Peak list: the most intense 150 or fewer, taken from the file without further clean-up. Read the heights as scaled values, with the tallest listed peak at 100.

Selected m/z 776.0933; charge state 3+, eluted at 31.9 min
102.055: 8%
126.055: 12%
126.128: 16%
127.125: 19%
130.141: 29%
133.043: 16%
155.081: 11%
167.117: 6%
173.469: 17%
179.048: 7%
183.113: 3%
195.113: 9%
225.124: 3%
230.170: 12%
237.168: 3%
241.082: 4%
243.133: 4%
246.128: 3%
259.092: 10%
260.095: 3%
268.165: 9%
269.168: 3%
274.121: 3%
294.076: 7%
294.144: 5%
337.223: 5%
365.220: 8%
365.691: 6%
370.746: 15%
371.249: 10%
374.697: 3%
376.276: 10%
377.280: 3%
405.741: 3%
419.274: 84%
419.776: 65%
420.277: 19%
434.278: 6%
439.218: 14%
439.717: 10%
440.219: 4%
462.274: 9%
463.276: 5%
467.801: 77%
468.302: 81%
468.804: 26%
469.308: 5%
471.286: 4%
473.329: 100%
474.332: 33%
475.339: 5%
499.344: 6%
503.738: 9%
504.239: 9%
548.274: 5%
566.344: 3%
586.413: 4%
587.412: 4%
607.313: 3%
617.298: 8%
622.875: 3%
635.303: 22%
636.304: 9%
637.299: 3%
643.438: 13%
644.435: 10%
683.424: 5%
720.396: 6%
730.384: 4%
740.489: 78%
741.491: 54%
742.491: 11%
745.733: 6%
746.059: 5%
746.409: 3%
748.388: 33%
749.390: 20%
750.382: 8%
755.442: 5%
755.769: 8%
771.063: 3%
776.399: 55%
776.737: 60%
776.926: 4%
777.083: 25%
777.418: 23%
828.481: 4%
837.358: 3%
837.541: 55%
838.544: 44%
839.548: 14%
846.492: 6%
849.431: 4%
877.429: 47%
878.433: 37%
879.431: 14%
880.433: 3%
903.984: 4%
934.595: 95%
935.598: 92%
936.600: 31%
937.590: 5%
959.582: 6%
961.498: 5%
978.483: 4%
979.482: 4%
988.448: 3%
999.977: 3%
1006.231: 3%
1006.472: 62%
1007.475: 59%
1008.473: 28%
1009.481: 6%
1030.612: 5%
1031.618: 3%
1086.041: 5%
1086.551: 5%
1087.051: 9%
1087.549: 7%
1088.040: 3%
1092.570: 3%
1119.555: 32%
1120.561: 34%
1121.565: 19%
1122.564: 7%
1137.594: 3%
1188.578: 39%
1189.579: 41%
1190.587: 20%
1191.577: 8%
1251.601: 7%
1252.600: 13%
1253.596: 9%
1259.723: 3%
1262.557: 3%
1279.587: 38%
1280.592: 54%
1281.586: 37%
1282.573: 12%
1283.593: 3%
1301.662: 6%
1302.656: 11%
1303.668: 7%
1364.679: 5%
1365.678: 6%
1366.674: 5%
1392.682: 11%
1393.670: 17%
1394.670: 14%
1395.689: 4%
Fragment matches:
y1 +K(tmt): 376.276
y2 +P: 473.329
y2++: 237.168
y3 +L: 586.413
y4 +G: 643.438
y5 +P: 740.489
y5++: 370.746
y6 +P: 837.541
y6++: 419.274
y7 +P: 934.595
y7++: 467.801
y13++: 846.492
b3 +(tmt)-GC(cam)T: 548.274
b4 +S: 635.303
b5 +L: 748.388
b6 +E: 877.429
b7 +E: 1006.472
b8 +L: 1119.555
b9 +C(cam): 1279.587
b10 +I: 1392.682
b4-H2O: 617.298
b5-H2O: 730.384
a4: 607.313
a5: 720.396
a6: 849.431
a7: 978.483
a9: 1251.601
a10: 1364.679
internal PG: 155.081
internal PP-CO: 167.117
internal PP: 195.113
internal LE-H2O: 225.124
internal EE-H2O: 241.082
internal LE: 243.133
internal LC(cam)-CO: 246.128
internal EE: 259.092
internal PGL: 268.165
internal LC(cam): 274.121
internal PPGL: 365.220
internal PPPGL: 462.274
imm(E): 102.055
imm(C(cam)): 133.043
cleaved tag: 230.170
tag reporter: 126.128
tag reporter: 127.125
tag reporter: 130.141
internal EE M+1: 260.095
internal PGL M+1: 269.168
y5++ M+1: 371.249
y1 M+1: 377.280
y6++ M+1: 419.776
y6++ M+2: 420.277
internal PPPGL M+1: 463.276
y7++ M+1: 468.302
y7++ M+2: 468.804
y7++ M+3: 469.308
y2 M+1: 474.332
y2 M+2: 475.339
b4 M+1: 636.304
y4 M+1: 644.435
y5 M+1: 741.491
y5 M+2: 742.491
b5 M+1: 749.390
y6 M+1: 838.544
y6 M+2: 839.548
b6 M+1: 878.433
b6 M+2: 879.431
b6 M+3: 880.433
y7 M+1: 935.598
y7 M+2: 936.600
a7 M+1: 979.482
b7 M+1: 1007.475
b7 M+2: 1008.473
b7 M+3: 1009.481
b8 M+1: 1120.561
b8 M+2: 1121.565
b8 M+3: 1122.564
b9 M+1: 1280.592
b9 M+2: 1281.586
a10 M+1: 1365.678
a10 M+2: 1366.674
Proposed sequence: (tmt)-GC(cam)TSLEELC(cam)IPPPGLPK(tmt) (99%)
PTMs: a TMT 6/10/11-plex tag on the N-terminus, carbamidomethylation on C2, carbamidomethylation on C9 and a TMT 6/10/11-plex tag on K17
Elemental formula: C97[13C]8H174N22[15N]2O30S2
Precursor mass error: +4.4 ppm
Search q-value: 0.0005
From protein: Pherophorin domain-containing protein (CHLRE_14g620702v5, A0A2K3CY13)
Protein's organism: Chlamydomonas reinhardtii

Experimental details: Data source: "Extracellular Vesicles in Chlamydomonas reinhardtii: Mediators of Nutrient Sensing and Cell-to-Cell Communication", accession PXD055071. The sample originates from Chlamydomonas reinhardtii. Experimental condition: material: extracellular vesicles from culture medium. Digestion: trypsin. MS instrument: Orbitrap Fusion | fragmentation: HCD.